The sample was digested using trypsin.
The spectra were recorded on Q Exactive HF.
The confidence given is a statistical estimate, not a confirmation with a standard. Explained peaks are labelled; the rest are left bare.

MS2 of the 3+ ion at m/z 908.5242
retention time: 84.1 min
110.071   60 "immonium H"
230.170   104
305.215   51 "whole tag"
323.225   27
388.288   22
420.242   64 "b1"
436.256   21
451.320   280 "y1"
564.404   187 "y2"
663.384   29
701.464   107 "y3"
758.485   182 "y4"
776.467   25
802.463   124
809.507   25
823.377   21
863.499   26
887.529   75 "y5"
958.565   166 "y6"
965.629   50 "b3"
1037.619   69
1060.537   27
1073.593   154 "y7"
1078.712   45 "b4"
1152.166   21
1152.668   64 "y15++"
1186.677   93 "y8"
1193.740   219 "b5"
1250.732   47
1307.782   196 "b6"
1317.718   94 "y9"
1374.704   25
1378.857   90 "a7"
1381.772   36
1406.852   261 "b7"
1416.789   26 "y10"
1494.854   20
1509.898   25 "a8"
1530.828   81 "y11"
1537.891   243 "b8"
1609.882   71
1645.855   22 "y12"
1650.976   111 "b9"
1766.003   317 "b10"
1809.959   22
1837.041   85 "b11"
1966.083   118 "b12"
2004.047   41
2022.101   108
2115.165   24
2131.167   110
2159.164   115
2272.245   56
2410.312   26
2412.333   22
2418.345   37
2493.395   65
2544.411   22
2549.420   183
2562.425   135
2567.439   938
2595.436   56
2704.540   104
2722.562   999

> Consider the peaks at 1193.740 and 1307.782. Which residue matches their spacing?
For a gap of 114.042, the match is asparagine (N), with residue mass 114.043.

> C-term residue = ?
Lysine [K].

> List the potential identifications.
[TMTpro]-DLK[TMTpro]LDNVMLDAEGHIK[TMTpro] (99%)
Probable co-eluting peptide: [TMTpro]-C[Carbamidomethyl]VVLSWQGGGGDAASSQEALQAAR, 3+, precursor 908.12. Ions: b3 663.384, b4 776.467, b5 863.499, y10 1060.537